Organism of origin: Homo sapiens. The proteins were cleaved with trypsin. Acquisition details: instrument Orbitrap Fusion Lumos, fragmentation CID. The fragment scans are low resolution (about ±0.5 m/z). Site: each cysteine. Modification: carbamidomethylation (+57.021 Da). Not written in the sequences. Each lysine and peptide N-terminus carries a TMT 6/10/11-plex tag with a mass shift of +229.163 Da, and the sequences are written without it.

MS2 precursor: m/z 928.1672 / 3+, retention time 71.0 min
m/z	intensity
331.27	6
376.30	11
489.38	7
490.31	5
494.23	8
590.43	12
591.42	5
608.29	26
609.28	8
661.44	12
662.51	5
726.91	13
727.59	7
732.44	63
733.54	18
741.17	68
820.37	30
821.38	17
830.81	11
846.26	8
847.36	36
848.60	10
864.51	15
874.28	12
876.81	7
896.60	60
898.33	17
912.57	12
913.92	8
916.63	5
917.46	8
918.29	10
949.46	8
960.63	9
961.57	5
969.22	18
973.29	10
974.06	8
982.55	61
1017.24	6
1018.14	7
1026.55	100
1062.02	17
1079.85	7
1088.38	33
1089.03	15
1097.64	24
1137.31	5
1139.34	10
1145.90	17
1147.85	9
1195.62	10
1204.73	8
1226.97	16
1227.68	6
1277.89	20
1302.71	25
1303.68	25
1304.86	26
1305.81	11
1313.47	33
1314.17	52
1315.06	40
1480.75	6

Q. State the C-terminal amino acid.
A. K = lysine.

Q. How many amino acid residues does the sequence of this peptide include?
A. Its length is 19 residues.

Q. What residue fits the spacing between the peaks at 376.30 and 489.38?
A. Delta = 113.08; match: leucine or isoleucine (L/I) (residue mass 113.08).

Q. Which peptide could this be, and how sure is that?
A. TYNPDESSKPNMIDAATLK
Est. probability: 0.99
Other possibilities: none close

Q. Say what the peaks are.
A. 741.17 b9 2+ | 732.44 y5 | 847.36 y6 | 1088.38 y16 2+ | 820.37 b5 | 608.29 b3 | 1303.68 y10 isotope | 1302.71 y10 | 733.54 y5 isotope | 821.38 b5 isotope | 1062.02 b15 2+ | 1226.97 y18 2+ | 874.28 y12 2+ | 590.43 y3 | 661.44 y4 | 376.30 y1 | 830.81 y11 2+ | 960.63 y7 | 1147.85 b17 2+ | 609.28 b3 isotope | 949.46 b6 | 917.46 y13 2+ | 494.23 b2 | 489.38 y2 | 1480.75 b9 | 591.42 y3 isotope | 961.57 y7 isotope | 662.51 y4 isotope

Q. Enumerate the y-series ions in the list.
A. y1, y2, y3, y4, y5, y6, y7, y10, y11, y12, y13, y16 and y18.